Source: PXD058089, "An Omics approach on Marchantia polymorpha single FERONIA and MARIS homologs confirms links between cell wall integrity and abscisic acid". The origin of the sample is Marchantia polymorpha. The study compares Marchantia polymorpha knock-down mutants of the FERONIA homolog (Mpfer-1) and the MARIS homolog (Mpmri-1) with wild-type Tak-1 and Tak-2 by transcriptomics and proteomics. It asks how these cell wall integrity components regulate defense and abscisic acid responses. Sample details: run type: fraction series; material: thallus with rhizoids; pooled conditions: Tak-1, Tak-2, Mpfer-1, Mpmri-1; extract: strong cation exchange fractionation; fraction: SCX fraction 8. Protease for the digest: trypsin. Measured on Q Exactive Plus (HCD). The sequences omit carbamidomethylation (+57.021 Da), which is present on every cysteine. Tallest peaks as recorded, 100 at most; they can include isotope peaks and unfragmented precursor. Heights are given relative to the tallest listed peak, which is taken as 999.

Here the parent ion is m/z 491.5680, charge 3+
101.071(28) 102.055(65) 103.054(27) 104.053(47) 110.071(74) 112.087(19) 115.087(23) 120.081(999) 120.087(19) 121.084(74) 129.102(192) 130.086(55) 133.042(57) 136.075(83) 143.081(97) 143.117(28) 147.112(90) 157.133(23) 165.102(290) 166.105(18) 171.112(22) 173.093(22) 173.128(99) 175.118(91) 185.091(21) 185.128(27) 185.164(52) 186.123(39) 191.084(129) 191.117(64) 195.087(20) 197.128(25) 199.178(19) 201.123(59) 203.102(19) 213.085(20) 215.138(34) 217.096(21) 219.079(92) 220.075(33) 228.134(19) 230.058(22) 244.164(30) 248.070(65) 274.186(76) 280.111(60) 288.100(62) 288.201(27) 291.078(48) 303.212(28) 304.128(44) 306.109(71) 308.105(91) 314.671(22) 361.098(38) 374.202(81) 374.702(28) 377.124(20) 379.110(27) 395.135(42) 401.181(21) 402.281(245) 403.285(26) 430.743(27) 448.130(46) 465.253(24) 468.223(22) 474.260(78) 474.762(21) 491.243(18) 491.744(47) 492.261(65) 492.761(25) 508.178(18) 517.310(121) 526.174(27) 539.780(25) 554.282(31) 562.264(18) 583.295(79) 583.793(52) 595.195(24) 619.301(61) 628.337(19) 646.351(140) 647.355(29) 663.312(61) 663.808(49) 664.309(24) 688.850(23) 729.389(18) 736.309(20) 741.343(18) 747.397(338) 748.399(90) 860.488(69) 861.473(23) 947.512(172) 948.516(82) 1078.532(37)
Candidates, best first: {"FCSMSITEDVRK": "99%"}
Molecular formula: C61H101N17O21S2; Monoisotopic mass: 1471.6799 Da; Backbone bonds with an ion: 11 of 11; Protein match: ThiC-associated domain-containing protein (AXG93_1278s1140, A0A176WS42); Location: 578-589; Precursor neutral mass: 1471.682 Da
Explained peaks: 147.112 [y1]; 303.212 [y2]; 402.281 [y3]; 517.310 [y4]; 646.351 [y5]; 747.397 [y6]; 374.202 [y6(2+)]; 860.488 [y7]; 430.743 [y7(2+)]; 947.512 [y8]; 474.260 [y8(2+)]; 539.780 [y9(2+)]; 583.295 [y10(2+)]; 663.312 [y11(2+)]; 308.105 [b2]; 395.135 [b3]; 526.174 [b4]; 129.102 [y1-18]; 130.086 [y1-17]; 628.337 [y5-18]; 314.671 [y5-18(2+)]; 729.389 [y6-18]; 465.253 [y8-18(2+)]; 377.124 [b3-18]; 595.195 [b5-18]; 280.111 [a2]; 173.128 [internal-SI-28]; 191.084 [internal-SM-28]; 197.128 [internal-IT-18]; 201.123 [internal-SI]; 215.138 [internal-IT]; 219.079 [internal-SM]; 220.075 [internal-CS-28]; 230.058 [internal-CS-18]; 248.070 [internal-CS]; 288.100 [internal-SMS-18]; 306.109 [internal-SMS]; 361.098 [internal-CSM-18]; 379.110 [internal-CSM]; 102.055 [immonium E]; 104.053 [immonium M]; 112.087 [immonium R-17]; 120.081 [immonium F]; 133.042 [immonium C(cam)]; 121.084 [immonium F 13C]; 374.702 [y6(2+) 13C]; 403.285 [y3 13C]; 474.762 [y8(2+) 13C]; 583.793 [y10(2+) 13C]; 647.355 [y5 13C]; 663.808 [y11(2+) 13C]; 664.309 [y11(2+) 13C2]; 748.399 [y6 13C]; 948.516 [y8 13C]